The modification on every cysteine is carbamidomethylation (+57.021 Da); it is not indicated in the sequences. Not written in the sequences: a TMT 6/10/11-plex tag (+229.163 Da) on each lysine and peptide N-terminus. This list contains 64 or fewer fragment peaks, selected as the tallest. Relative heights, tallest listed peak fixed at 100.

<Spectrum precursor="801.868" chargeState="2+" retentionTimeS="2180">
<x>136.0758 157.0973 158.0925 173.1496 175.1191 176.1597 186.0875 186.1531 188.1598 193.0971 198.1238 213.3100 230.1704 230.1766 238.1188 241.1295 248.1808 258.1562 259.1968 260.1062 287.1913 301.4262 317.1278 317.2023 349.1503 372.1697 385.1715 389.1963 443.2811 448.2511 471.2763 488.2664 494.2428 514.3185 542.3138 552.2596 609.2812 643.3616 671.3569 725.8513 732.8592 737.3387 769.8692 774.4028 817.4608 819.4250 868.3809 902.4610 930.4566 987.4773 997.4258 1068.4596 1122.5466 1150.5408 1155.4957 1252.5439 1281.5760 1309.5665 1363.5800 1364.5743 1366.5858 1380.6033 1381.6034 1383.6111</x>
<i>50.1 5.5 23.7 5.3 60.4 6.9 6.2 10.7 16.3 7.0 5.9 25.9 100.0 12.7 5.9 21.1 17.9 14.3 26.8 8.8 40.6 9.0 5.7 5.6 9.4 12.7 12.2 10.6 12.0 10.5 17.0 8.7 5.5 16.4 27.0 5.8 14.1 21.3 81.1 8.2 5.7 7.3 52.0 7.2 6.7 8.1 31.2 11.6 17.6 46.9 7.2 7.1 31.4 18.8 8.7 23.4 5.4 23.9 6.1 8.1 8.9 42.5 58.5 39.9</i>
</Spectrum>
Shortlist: {"GPSAEMQGYMM(ox)R": "85%", "GPSAEMQGYM(ox)MR": "10%"}
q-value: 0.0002 | From protein: Ras/Rap GTPase-activating protein SynGAP (Syngap1, F6SEU4) | Position in protein: 750-761 | Precursor neutral mass: 1601.721 Da | Order taken from the database: P2-S3, M6-Q7
Matched peaks (top candidate):
  136.08 Imm-Y
  158.09 y1-17
  175.12 y1
  230.17 cleaved tag
  258.16 y2-64
  259.20 a1
  287.19 b1
  317.13 int MQG
  349.15 int QGY
  385.17 int PSAE
  389.20 y3-64
  443.28 a3
  471.28 b3
  514.32 a4
  542.31 b4
  552.26 y4-64
  609.28 y5-64
  643.36 a5
  671.36 b5
  737.34 y6-64
  769.87 precursor-64^2+
  868.38 y7-64
  902.46 a7
  930.46 b7
  987.48 b8
  997.43 y8-64
  1068.46 y9-64
  1122.55 a9
  1150.54 b9
  1155.50 y10-64
  1252.54 y11-64
  1281.58 b10

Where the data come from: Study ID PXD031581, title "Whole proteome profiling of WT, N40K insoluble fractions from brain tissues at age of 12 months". The sample under study is from Mus musculus. Enzyme used for proteolysis: trypsin. MS instrument: Q Exactive HF | fragmentation: HCD.